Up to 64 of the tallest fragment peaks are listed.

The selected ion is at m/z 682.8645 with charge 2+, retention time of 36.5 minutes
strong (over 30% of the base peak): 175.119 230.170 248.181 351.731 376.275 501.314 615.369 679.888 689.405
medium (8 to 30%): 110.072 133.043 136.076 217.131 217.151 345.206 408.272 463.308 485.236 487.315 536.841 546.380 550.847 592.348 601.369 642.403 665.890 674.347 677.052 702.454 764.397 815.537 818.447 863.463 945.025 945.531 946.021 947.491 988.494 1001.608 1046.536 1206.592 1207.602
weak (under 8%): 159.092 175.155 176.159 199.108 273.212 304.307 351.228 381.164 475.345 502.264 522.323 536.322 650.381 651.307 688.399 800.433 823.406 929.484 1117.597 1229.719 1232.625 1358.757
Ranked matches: {"(tmt)-FC(cam)NIVPTER": 0.90}
Modifications: a TMT 6/10/11-plex tag on the N-terminus and carbamidomethylation on C2; Elemental formula: C57[13C]4H98N15[15N]O17S; Calculated mass: 1363.7121 Da; Bond coverage: 5 of 8; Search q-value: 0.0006; Protein's organism: Rattus norvegicus
Fragment matches:
133.043: C(cam) immonium
175.119: y1
230.170: tag ion
485.236: y4-NH3
502.264: y4
651.307: b3
674.347: prec-NH3^2
764.397: b4
863.463: b5
988.494: y8
Probable co-eluting peptide: (tmt)-K(tmt)DIWVEEPESK(tmt) (3+), giving y1 376.275, y2 463.308, y3 592.348, y4 689.405, b2 702.454, b3 815.537, y5 818.447, y6 947.491

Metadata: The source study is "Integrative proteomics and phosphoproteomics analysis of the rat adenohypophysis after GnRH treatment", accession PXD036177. Sample source (organism): Rattus norvegicus. The sample: material: adenohypophysis; multiplexed conditions: negative control and GnRH (gonadorelin) treated. The proteins were cleaved with trypsin. Data were collected with HCD fragmentation on Q Exactive HF.